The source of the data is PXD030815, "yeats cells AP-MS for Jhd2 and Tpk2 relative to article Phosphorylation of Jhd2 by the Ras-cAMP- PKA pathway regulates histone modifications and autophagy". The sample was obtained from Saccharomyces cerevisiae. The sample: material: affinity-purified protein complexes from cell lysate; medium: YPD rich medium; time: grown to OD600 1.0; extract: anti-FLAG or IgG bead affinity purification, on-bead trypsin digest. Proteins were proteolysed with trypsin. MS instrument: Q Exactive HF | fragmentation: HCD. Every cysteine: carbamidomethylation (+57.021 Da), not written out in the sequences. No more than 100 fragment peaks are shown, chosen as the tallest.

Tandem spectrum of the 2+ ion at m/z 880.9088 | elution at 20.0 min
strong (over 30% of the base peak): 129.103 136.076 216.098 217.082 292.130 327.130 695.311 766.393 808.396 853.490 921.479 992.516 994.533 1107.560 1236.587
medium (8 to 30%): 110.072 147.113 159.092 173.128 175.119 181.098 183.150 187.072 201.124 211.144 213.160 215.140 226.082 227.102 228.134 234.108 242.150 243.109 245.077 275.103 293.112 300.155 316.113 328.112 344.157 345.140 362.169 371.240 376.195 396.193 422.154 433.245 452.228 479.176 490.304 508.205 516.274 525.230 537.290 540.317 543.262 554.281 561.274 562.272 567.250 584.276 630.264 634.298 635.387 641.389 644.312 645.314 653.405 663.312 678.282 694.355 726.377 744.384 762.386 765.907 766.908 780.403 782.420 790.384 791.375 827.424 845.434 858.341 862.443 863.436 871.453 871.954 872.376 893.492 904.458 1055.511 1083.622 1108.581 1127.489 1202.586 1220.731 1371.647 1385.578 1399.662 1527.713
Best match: LNSHDQIIADEYQNT
P(correct): 99%
Modified residues: none
Calculated mass: 1759.8013 Da
Precursor mass error: +1.0 ppm
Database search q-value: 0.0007
From protein: Glutathione reductase (GLR1, P41921)
Position in protein: 310-324
Species: Saccharomyces cerevisiae
Peak identities:
y2	234.11
y3	362.17
y4	525.23
b2	228.13
b4	452.23
b5	567.25
b6	695.31
b7	808.40
b8	921.48
b9	992.52
b10	1107.56
b10^2	554.28
b11	1236.59
b12	1399.66
b13	1527.71
y2-H2O	216.10
y2-NH3	217.08
y3-H2O	344.16
y3-NH3	345.14
y4-NH3	508.21
b6-NH3	678.28
b7-H2O	790.38
b7-NH3	791.38
b7-NH3^2	396.19
b8-NH3	904.46
a7	780.40
internal-IAD	300.16
internal-ADE	316.11
internal-ADEY	479.18
imm H	110.07
imm Y	136.08